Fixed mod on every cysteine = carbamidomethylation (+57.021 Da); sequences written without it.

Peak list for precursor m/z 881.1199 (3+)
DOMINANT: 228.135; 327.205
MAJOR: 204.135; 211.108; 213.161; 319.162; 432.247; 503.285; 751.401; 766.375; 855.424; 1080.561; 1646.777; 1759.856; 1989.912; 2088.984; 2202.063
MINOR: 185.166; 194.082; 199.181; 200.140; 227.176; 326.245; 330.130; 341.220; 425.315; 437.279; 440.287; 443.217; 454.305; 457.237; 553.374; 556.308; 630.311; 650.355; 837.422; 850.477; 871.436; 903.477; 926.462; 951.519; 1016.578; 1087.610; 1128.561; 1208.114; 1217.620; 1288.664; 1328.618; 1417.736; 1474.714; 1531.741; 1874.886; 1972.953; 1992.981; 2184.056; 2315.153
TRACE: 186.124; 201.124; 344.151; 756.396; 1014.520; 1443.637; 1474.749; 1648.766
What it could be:
1. VQVLLVDDLN(+0.98)GGEAHETVTFALDGK 0.99
Monoisotopic mass: 2640.3283 Da
Matched intensity: 81%
Bond coverage: 21 of 24
Taxon: Streptomyces rimosus
Order not fixed by the main ion series: V1-Q2, G12-E13, G24-K25
Peak assignments:
| m/z | ion |
|---|---|
| 204.135 | y2 |
| 319.162 | y3 |
| 432.247 | y4 |
| 503.285 | y5 |
| 650.355 | y6 |
| 751.401 | y7 |
| 850.477 | y8 |
| 951.519 | y9 |
| 1080.561 | y10 |
| 1217.620 | y11 |
| 1288.664 | y12 |
| 1474.714 | y14 |
| 1531.741 | y15 |
| 766.375 | y15++ |
| 1646.777 | y16 |
| 1759.856 | y17 |
| 1874.886 | y18 |
| 1989.912 | y19 |
| 2088.984 | y20 |
| 2202.063 | y21 |
| 2315.153 | y22 |
| 228.135 | b2 |
| 327.205 | b3 |
| 440.287 | b4 |
| 553.374 | b5 |
| 186.124 | y2-H2O |
| 2184.056 | y21-H2O |
| 211.108 | b2-NH3 |
| 200.140 | a2 |
| 185.166 | int VL-CO |
| 199.181 | int LL-CO |
| 201.124 | int TV |
| 213.161 | int VL |
| 227.176 | int LL |
| 326.245 | int VLL |
| 330.130 | int VDD |
| 341.220 | int QVL |
| 425.315 | int VLLV |
| 443.217 | int LVDD |
| 454.305 | int QVLL |

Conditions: Species of origin: Streptomyces rimosus subsp. rimosus. Protein cleavage by trypsin. Measurements were performed with Q Exactive HF as the instrument. These are deconvoluted peaks, so an ion of higher charge, the precursor included, can appear at its 1+ m/z.